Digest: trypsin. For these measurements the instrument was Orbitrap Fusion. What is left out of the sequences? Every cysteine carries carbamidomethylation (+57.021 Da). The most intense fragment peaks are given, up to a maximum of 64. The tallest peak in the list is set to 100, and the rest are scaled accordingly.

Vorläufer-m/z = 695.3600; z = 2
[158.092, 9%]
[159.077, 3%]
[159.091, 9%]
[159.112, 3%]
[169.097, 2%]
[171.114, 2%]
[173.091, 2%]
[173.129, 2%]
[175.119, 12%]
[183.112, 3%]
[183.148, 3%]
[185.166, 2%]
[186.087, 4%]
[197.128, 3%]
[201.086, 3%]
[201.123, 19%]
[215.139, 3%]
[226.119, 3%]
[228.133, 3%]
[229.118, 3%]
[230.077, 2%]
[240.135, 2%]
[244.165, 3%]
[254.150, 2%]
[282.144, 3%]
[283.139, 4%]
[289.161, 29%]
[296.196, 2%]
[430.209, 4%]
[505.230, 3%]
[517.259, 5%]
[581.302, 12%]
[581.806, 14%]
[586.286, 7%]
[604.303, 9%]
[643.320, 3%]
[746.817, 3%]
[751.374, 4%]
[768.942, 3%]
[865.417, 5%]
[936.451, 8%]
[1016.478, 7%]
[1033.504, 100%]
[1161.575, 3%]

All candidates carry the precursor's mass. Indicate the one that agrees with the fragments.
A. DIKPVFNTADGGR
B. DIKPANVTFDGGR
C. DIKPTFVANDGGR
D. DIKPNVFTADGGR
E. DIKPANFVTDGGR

DIKPANFVTDGGR, candidate E. Matched b and y ions stand at 7 for A, 9 for B, 7 for C, 7 for D and 11 for E.

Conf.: high
What each peak is:
175.119 y1 +R
289.161 y3 +GG
505.230 y5 +TD
604.303 y6 +V
751.374 y7 +F
865.417 y8 +N
936.451 y9 +A
1033.504 y10 +P
517.259 y10++
581.302 y11++ +K
229.118 b2 +DI
158.092 y1-NH3
1016.478 y10-NH3
201.123 a2
169.097 internal PA
186.087 internal AN
230.077 internal DGG
283.139 internal PAN
430.209 internal PANF
581.806 y11++ isotope